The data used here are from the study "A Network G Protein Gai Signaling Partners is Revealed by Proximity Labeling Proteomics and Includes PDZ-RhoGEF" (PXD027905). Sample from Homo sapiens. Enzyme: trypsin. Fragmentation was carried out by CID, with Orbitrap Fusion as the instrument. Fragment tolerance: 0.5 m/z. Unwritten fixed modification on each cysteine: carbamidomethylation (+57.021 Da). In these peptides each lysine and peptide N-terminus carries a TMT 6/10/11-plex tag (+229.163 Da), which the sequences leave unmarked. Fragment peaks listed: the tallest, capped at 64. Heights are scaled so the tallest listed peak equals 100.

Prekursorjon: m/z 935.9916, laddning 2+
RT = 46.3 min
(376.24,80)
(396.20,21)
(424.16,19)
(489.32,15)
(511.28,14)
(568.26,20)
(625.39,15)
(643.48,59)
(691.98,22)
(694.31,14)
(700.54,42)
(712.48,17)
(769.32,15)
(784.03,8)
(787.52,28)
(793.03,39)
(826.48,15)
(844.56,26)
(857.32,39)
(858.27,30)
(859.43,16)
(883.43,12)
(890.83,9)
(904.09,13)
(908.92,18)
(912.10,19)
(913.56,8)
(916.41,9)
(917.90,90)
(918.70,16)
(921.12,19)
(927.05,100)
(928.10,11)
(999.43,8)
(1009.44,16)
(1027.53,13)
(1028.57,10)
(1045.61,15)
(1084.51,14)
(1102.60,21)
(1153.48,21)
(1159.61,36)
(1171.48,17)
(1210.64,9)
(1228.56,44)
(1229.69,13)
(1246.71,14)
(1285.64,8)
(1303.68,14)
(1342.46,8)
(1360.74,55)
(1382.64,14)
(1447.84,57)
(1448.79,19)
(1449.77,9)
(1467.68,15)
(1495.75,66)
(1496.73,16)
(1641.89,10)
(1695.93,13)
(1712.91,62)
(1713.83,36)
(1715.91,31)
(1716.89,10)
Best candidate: GHSGGSGGGGSGSGPGIK
Probability correct: 0.99
Theoretical neutral mass: 1869.9699 Da | Precursor error: -0.7 ppm | Explained intensity: 67% | Species: Homo sapiens | Neutral mass: 1869.969 Da
Peak annotations:
| m/z | ion |
|---|---|
| 376.24 | y(1) |
| 396.20 | a(2) |
| 424.16 | b(2) |
| 489.32 | y(2) |
| 511.28 | b(3) |
| 568.26 | b(4) |
| 625.39 | b(5) |
| 643.48 | y(4) |
| 691.98 | b(16)(2+) |
| 694.31 | b(6)-H2O |
| 700.54 | y(5) |
| 712.48 | b(6) |
| 769.32 | b(7) |
| 784.03 | y(17)-H2O(2+) |
| 787.52 | y(6) |
| 793.03 | y(17)(2+) |
| 826.48 | b(8) or y(7)-H2O |
| 844.56 | y(7) |
| 883.43 | b(9) |
| 913.56 | y(8)-H2O |
| 927.05 | precursor-H2O(2+) |
| 1009.44 | b(11)-H2O |
| 1027.53 | b(11) |
| 1045.61 | y(10) |
| 1084.51 | b(12) |
| 1102.60 | y(11) |
| 1153.48 | b(13)-H2O |
| 1159.61 | y(12) |
| 1171.48 | b(13) |
| 1210.64 | b(14)-H2O |
| 1228.56 | b(14) |
| 1246.71 | y(13) |
| 1285.64 | y(14)-H2O |
| 1303.68 | y(14) |
| 1360.74 | y(15) |
| 1382.64 | b(16) |
| 1447.84 | y(16) |
| 1448.79 | y(16)+i |
| 1495.75 | b(17) |
| 1496.73 | b(17)+i |